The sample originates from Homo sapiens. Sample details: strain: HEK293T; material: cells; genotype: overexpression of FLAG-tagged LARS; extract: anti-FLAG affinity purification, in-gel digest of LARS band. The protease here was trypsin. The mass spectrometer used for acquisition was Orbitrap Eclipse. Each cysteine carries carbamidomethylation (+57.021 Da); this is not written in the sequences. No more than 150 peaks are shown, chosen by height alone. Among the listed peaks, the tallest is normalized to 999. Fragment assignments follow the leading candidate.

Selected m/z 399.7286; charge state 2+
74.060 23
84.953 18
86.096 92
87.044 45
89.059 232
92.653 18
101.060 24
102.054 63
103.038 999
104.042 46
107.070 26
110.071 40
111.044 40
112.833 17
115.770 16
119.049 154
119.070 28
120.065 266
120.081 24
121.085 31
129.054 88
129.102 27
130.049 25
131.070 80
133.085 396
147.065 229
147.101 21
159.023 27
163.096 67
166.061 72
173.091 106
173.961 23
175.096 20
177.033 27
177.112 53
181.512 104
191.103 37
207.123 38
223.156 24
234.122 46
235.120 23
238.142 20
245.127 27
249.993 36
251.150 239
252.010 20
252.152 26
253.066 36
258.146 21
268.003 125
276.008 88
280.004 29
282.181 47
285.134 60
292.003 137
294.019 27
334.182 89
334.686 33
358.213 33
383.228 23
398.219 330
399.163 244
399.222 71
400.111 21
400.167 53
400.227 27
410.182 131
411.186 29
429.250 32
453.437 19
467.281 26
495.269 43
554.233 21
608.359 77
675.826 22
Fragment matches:
Imm-T	74.060
Imm-L/I	86.096
y1-18	102.054
Imm-H	110.071
y1	120.065
Imm-F	120.081
y2-18	173.091
y2	191.103
a2	223.156
b2	251.150
b2+i	252.152
int. PLA	282.181
y6-18^2	334.182
y6-18^2+i	334.686
int. FPL	358.213
y4-18	383.228
int. FPLA	429.250
b4	495.269
b5	608.359
Candidate peptides:
  IHFPLAT (95%)
Chemical formula: C39H59N9O9
Explained intensity: 22%
Bond coverage: 4 of 6
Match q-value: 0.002
Precursor neutral mass: 797.443 Da